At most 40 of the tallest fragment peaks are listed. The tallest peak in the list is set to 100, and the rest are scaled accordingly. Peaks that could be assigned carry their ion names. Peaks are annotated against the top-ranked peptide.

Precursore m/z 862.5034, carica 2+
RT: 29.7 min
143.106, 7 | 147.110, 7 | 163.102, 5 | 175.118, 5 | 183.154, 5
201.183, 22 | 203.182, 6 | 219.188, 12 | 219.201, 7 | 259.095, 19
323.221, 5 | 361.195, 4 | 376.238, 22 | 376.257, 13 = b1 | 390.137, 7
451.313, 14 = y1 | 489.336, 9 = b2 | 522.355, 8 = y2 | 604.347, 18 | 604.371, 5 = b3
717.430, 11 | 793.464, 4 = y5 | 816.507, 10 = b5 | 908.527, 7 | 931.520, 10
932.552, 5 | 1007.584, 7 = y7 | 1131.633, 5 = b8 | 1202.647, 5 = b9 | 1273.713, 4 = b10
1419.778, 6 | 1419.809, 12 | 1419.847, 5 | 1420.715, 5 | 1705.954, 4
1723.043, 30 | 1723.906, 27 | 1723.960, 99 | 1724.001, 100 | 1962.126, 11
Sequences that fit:
1) (itraq8)-AIDLVDEAAAK(itraq8) [0.90]
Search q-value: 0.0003; Observed mass: 1722.992 Da; Residues the ladder does not order: E7-A8

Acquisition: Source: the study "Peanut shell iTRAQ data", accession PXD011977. The origin of the sample is Arachis hypogaea. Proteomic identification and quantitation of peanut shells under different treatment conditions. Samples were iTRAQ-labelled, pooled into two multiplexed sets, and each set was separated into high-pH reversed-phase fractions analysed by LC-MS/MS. Recorded for this sample: run type: fraction series; material: shell; extract: high-pH reversed-phase peptide fraction; itraq channels: mixed treatment conditions. Digestion: trypsin. Measurements were performed with TripleTOF 5600 as the instrument.